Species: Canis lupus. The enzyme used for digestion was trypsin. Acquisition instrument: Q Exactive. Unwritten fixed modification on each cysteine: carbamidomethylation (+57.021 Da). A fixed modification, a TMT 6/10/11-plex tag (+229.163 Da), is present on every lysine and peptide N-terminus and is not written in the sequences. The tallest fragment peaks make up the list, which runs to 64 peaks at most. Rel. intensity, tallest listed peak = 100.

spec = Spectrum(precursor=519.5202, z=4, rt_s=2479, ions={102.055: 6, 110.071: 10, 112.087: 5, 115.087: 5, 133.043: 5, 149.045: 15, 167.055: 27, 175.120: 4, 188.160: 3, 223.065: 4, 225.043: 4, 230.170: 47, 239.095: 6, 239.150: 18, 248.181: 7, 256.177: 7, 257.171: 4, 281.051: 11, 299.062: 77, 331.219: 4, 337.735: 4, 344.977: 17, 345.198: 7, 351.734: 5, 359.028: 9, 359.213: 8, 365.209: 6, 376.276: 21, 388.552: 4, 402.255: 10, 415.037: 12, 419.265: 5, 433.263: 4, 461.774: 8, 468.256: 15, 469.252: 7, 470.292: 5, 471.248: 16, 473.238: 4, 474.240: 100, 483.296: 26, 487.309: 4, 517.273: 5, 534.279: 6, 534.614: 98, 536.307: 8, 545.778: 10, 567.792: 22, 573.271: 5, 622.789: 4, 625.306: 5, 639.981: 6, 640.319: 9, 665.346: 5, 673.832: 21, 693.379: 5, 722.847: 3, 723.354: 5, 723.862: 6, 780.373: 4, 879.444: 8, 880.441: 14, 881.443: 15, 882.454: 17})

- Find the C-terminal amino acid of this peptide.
  Lysine [K].

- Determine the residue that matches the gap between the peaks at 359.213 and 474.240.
  Subtraction gives 115.027, which matches the residue mass of aspartate (D) (115.027).

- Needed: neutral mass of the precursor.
  Neutral mass: 2074.052 Da; formula: (m/z − 1.00728) × 4.

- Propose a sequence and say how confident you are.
  EDVRPDTPRDECK
Conf.: 99%

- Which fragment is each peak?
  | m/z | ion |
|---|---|
| 474.24 | b2 |
| 534.61 | y11^3+ |
| 230.17 | cleaved tag |
| 567.79 | y7^2+ |
| 673.83 | y9^2+ |
| 376.28 | y1 |
| 471.25 | b6^2+ |
| 468.26 | int. DVRP |
| 359.21 | b1 |
| 536.31 | y2 |
| 102.06 | imm. E |
| 365.21 | b4^2+ |
| 112.09 | imm. R-17 |
| 665.35 | y3 |
| 517.27 | y6^2+ |
| 133.04 | imm. C(cam) |
| 625.31 | y8^2+ |
| 780.37 | y4 |
| 331.22 | a1 |

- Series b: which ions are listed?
  b1, b2, b4 and b6.

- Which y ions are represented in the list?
  y1, y2, y3, y4, y6, y7, y8, y9 and y11.

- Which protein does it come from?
  Serotransferrin (INHCA, A0A8C0TKF4), residues 401 to 413 (other genes whose proteins hold it: 1).

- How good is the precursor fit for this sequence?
  theoretical_mz=519.5203; error=-0.1 ppm.